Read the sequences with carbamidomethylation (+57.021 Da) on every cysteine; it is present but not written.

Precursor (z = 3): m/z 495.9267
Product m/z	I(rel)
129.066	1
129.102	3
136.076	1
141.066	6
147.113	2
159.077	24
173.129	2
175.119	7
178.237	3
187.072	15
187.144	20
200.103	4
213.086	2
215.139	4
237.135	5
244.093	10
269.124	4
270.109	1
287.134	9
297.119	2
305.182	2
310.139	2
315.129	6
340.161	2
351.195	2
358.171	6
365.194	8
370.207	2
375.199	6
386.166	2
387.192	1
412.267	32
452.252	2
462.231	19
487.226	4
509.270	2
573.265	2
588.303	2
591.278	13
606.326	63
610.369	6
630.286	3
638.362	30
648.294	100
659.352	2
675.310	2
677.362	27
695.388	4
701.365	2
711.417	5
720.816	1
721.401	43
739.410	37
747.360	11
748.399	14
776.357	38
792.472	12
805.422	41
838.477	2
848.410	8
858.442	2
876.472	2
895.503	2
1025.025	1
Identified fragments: 175.119 = y_1 | 375.199 = y_3 | 462.231 = y_4 | 591.278 = y_5 | 648.294 = y_6 | 747.360 = y_7 | 848.410 = y_8 | 412.267 = b_4 | 638.362 = b_6 | 739.410 = b_7 | 370.207 = b_7(2+) | 838.477 = b_8 | 895.503 = b_9 | 287.134 = y_2-NH3 | 358.171 = y_3-NH3 | 630.286 = y_6-H2O | 721.401 = b_7-H2O | 610.369 = a_6 | 711.417 = a_7 | 141.066 = int SA-H2O | 159.077 = int SA | 187.072 = int GE
Top candidate: RLAAPETVGESAER [99%]
Mods: none
Precursor error: -0.0 ppm
Matched intensity: 55%
Bonds covered: 8 of 13
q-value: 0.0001

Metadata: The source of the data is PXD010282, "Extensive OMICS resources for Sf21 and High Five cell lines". Species listed for the study: Spodoptera frugiperda and Trichoplusia ni. Experimental condition: strain: High Five; material: cells; extract: tryptic peptides, high pH reversed-phase prefractionated; method: MaxQuant Andromeda peak list, HCD FTMS. Protease used: trypsin. These are deconvoluted peaks, so an ion of higher charge, the precursor included, can appear at its 1+ m/z.